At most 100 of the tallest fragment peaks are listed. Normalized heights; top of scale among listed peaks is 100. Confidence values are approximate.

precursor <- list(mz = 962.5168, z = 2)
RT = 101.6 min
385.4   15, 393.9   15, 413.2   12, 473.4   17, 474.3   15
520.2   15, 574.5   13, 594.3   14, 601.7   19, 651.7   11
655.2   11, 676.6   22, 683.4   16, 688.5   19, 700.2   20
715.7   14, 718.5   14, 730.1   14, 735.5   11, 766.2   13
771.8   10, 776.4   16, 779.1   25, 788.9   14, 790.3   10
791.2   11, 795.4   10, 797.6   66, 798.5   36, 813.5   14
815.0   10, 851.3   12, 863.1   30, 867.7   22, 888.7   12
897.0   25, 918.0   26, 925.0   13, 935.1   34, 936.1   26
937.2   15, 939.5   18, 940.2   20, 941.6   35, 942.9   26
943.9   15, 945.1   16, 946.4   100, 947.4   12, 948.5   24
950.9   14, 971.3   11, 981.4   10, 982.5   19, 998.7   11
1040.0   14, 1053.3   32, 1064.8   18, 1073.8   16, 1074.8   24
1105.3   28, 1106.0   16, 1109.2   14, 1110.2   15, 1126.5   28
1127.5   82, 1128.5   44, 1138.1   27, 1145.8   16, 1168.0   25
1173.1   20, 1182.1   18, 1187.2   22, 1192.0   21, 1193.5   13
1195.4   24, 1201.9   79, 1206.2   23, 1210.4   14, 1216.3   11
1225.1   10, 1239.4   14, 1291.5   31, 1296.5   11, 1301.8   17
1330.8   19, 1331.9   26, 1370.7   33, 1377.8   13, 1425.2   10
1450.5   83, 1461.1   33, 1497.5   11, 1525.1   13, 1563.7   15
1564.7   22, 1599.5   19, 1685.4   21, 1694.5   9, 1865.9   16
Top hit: EDWYEQLYPLILTLK [confident]
Formula: C93H138N18O26; Monoisotopic mass: 1923.0030 Da; Error: +8.4 ppm; Share of listed intensity explained: 29%; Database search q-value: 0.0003; Organism: Homo sapiens; Neutral mass: 1923.019 Da; Order taken from the database: E1-Y4, L7-Y8, P9-I11, T13-K15
Marked peaks:
413.2  b3-18
594.3  b4
601.7  y10^2+
683.4  y6-17
797.6  y7
798.5  y7 iso1
851.3  b6
946.4  b7-18
1073.8  y9
1127.5  b8
1128.5  b8 iso1
1201.9  y10
1330.8  y11
1450.5  b11
1563.7  b12

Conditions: This one is from Homo sapiens. Sample conditions: strain: RERF-LC-KJ; material: cells; health: lung adenocarcinoma. The proteins had been digested by trypsin. Fragmentation: CID; instrument: LTQ Orbitrap. Fragment tolerance: 0.5 m/z.